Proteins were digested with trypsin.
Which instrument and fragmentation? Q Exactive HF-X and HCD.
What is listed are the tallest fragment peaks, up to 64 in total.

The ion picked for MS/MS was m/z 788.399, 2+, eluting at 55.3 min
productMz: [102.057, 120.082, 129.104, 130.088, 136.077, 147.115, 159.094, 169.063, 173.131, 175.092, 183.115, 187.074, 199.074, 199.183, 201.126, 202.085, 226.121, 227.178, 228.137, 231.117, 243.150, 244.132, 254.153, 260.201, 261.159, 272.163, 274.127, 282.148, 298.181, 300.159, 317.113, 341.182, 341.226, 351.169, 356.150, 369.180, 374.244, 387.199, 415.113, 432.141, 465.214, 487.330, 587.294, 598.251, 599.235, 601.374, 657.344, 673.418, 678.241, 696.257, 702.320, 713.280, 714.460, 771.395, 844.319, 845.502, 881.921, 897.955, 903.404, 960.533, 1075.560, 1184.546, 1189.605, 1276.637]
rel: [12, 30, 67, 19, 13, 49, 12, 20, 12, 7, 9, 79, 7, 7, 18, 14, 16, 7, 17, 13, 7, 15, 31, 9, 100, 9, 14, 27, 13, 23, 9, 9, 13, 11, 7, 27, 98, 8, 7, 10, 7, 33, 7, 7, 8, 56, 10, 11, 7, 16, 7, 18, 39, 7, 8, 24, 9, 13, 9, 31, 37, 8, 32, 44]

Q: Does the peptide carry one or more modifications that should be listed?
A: No, none to report.

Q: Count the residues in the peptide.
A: It contains 14 residues.

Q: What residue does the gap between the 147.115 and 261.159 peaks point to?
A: The separation is 114.044, consistent with asparagine (N) at residue mass 114.043.

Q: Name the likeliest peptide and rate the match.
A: EGLSNDDMLNILNK
Certainty: 99%

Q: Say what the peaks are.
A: {"a1": 102.06, "y1-H2O": 129.10, "y1-NH3": 130.09, "y1": 147.12, "b2-H2O": 169.06, "LS-CO internal": 173.13, "LS-H2O internal": 183.12, "b2": 187.07, "IL-CO internal": 199.18, "LS internal": 201.13, "SN internal": 202.09, "IL internal": 227.18, "LN internal": 228.14, "y2-H2O": 243.15, "y2-NH3": 244.13, "y2": 261.16, "a3": 272.16, "b3-H2O": 282.15, "b3": 300.16, "SND internal": 317.11, "b4-H2O": 369.18, "y3": 374.24, "SNDD internal": 432.14, "y4": 487.33, "b6-H2O": 598.25, "b6-NH3": 599.24, "y5": 601.37, "b7-H2O": 713.28, "y6": 714.46, "b8-H2O": 844.32, "y7": 845.50, "y8": 960.53, "y9": 1075.56, "b11-H2O": 1184.55, "y10": 1189.61, "y11": 1276.64}

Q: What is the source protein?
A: Acetate kinase (ackA, A0AB35FXS6, Leuconostoc gelidum), residues 278 to 291; the same sequence is also encoded elsewhere (other genes: 1).

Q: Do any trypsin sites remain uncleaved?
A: No.

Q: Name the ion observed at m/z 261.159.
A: m/z 261.159 is y2: the last 2 residues (NK), charge 1+.